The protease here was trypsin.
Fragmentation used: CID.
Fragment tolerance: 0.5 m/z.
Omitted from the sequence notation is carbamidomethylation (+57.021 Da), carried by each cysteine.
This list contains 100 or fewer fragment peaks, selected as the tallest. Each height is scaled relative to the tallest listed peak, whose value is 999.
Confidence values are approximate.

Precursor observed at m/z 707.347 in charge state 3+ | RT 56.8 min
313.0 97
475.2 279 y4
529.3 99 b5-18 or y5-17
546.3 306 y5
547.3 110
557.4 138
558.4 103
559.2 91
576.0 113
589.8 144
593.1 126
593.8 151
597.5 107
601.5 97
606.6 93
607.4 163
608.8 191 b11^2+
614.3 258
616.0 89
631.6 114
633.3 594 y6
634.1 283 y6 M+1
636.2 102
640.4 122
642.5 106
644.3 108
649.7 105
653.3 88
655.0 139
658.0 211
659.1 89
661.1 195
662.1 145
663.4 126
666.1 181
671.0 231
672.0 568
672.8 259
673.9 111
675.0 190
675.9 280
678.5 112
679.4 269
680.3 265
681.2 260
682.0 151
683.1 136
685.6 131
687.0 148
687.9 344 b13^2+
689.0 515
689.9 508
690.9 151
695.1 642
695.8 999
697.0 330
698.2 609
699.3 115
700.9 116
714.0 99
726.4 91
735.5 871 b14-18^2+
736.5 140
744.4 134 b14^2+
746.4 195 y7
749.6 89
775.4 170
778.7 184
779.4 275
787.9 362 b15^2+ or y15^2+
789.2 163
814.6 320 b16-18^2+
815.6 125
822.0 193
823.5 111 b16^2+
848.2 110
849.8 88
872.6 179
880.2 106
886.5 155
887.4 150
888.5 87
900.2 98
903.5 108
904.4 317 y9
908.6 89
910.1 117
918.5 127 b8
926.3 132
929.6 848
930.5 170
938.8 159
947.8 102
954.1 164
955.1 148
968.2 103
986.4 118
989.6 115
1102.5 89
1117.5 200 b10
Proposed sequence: MINTSEEIAQVGTISANGER
Reliability: 99%
Mods: none
Calculated monoisotopic mass: 2119.0215 Da
Bonds covered: 7 of 19
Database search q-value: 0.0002